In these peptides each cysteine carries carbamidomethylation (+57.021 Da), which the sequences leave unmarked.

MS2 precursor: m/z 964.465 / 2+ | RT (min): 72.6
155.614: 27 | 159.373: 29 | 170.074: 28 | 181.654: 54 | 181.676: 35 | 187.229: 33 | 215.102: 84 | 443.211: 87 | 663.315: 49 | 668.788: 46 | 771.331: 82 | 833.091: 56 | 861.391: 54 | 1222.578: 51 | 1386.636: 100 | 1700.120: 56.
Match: VDIDVPDVDVHGPDWHL
Confidence: 85%
Alternatives: none
Bonds covered: 4 of 16; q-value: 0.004; Protein match: AHNAK nucleoprotein (Ahnak, E9Q616); Organism: Mus musculus; Precursor neutral mass: 1926.915 Da; Specificity: one end was not made by the enzyme; Stretches of unproven order: V1-D2, I3-D4, P6-V10, H11-L17
What each peak is: 215.102 is b2; 443.211 is b4; 861.391 is y7; 1386.636 is y12

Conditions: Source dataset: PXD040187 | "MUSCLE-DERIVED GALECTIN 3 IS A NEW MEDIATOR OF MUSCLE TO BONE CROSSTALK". The biological material was derived from Mus musculus. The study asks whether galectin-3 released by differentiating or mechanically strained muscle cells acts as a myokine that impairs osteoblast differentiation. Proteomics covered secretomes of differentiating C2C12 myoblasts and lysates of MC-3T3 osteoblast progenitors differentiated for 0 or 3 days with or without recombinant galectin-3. The protein sample was treated with trypsin for digestion. Acquired on Q Exactive.